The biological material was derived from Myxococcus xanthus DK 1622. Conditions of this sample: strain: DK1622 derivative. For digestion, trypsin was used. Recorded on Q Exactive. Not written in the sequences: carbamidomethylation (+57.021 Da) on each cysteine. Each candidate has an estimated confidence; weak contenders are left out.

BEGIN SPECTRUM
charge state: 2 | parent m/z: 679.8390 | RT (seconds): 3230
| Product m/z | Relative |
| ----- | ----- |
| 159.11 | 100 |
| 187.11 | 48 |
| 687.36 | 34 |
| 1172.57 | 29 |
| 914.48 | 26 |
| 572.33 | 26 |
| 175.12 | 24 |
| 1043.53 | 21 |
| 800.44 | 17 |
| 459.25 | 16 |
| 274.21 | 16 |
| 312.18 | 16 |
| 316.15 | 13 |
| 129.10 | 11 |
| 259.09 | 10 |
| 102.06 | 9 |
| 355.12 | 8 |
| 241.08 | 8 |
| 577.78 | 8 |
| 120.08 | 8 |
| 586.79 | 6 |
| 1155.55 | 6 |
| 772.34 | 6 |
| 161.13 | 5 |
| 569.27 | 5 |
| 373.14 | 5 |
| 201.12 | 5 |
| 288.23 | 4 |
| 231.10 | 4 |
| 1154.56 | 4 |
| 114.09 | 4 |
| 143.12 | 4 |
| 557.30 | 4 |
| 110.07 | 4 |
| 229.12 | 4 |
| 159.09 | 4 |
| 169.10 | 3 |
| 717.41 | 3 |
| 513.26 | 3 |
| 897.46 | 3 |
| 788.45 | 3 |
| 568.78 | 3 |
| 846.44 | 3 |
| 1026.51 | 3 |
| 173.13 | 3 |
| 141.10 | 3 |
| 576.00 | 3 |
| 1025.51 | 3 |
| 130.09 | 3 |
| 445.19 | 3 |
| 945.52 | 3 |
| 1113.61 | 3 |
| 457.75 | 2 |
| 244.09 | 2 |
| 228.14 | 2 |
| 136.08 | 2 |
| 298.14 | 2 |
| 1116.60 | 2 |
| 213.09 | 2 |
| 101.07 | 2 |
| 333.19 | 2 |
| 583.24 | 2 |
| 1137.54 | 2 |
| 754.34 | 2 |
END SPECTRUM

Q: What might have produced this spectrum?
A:
* SVEENLDLFHR	99%

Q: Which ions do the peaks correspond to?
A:
| m/z | ion |
|---|---|
| 102.06 | imm E |
| 110.07 | imm H |
| 120.08 | imm F |
| 159.11 | a2 |
| 169.10 | b2-H2O |
| 175.12 | y1 |
| 187.11 | b2 |
| 201.12 | internal-VE-CO |
| 228.14 | internal-NL |
| 229.12 | internal-VE |
| 231.10 | internal-EE-CO |
| 241.08 | internal-EE-H2O |
| 244.09 | internal-EN |
| 259.09 | internal-EE |
| 298.14 | b3-H2O |
| 312.18 | y2 |
| 316.15 | b3 |
| 355.12 | internal-EEN-H2O |
| 373.14 | internal-EEN |
| 445.19 | b4 |
| 457.75 | y7 2+ |
| 459.25 | y3 |
| 513.26 | y8-H2O 2+ |
| 572.33 | y4 |
| 577.78 | y9-H2O 2+ |
| 586.79 | y9 2+ |
| 687.36 | y5 |
| 800.44 | y6 |
| 897.46 | y7-NH3 |
| 914.48 | y7 |
| 1025.51 | y8-H2O |
| 1026.51 | y8-NH3 |
| 1043.53 | y8 |
| 1154.56 | y9-H2O |
| 1155.55 | y9-NH3 |
| 1172.57 | y9 |

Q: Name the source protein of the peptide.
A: Glutamine--tRNA ligase (glnS, Q1D9U0), residues 152 to 162.